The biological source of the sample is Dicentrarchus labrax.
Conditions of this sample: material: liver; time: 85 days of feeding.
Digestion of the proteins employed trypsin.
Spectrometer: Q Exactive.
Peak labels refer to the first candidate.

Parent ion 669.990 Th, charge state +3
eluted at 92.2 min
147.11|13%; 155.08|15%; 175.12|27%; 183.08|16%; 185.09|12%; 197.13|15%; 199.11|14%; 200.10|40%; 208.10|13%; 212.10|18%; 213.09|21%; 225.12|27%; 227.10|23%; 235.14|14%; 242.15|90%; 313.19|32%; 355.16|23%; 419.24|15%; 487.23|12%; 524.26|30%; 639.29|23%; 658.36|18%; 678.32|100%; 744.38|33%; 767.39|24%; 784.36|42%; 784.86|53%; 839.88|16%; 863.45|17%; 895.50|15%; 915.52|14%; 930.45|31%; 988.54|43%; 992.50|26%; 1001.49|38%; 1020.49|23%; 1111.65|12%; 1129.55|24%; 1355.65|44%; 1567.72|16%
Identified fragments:
ion	m/z
y1 +R	175.12
y4 +FMA	524.26
y5 +D	639.29
y6 +K	767.39
y7 +Y	930.45
y8 +A	1001.49
y9 +Q	1129.55
y11 +PE	1355.65
y11^2	678.32
y13 +PD	1567.72
y13^2	784.36
b2 +IQ	242.15
b3 +A	313.19
y14-17^2	839.88
b2-17	225.12
int PD-28	185.09
int PE-28	199.11
int QA	200.10
int PD	213.09
int PE	227.10
int PEQ	355.16
y13^2 isotope	784.86
Shortlist:
  IQAQPDPEQAYKDFMAR - firm
Formula: C88H134N24O28S | Calculated monoisotopic mass: 2006.9520 Da | Intensity explained: 69% | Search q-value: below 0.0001 | Residues whose order the peaks leave open: I1-Q2, P5-D6, P7-E8, F14-A16